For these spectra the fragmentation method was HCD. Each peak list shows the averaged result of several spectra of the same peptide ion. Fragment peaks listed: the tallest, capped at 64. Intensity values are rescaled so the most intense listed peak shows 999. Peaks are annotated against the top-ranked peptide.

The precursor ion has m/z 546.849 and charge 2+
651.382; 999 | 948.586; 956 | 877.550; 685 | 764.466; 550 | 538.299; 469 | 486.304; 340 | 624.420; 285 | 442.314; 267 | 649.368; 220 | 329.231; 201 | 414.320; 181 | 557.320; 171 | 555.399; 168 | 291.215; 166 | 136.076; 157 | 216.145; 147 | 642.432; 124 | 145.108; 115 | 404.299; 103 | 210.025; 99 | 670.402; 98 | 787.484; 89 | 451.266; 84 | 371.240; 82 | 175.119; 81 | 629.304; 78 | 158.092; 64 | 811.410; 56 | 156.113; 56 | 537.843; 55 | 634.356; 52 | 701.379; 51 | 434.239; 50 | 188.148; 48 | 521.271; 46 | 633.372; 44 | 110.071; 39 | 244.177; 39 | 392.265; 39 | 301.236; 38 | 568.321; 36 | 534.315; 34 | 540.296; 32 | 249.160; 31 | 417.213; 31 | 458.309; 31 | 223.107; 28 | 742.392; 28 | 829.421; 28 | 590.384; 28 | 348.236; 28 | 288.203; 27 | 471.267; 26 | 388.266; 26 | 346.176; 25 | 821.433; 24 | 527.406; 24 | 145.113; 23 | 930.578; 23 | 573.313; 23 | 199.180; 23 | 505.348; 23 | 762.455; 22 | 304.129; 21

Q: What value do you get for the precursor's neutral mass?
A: Computed: 1091.683 Da. Method: (m/z − 1.00728) × 2.

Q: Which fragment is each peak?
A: 175.119 -> y1; 288.203 -> y2; 451.266 -> y3; 538.299 -> y4; 651.382 -> y5; 764.466 -> y6; 877.550 -> y7; 216.145 -> b1; 329.231 -> b2; 442.314 -> b3; 555.399 -> b4; 642.432 -> b5; 158.092 -> y1-NH3; 434.239 -> y3-NH3; 521.271 -> y4-NH3; 633.372 -> y5-H2O; 634.356 -> y5-NH3; 624.420 -> b5-H2O; 787.484 -> b6-H2O; 301.236 -> a2; 414.320 -> a3; 527.406 -> a4; 537.843 -> prec-H2O^2; 136.076 -> imm. Y; 145.108 -> whole tag

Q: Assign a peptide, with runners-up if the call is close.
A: [+144.1021]-ALILSYIR (secure, 99%)

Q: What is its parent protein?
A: EMP1 trafficking protein-7 (PTP7, O97336), residues 175 to 182.

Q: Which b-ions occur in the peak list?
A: b1, b2, b3, b4 and b5.

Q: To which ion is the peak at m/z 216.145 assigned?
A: That peak, m/z 216.145, is b1: the first residue (A), charge 1+.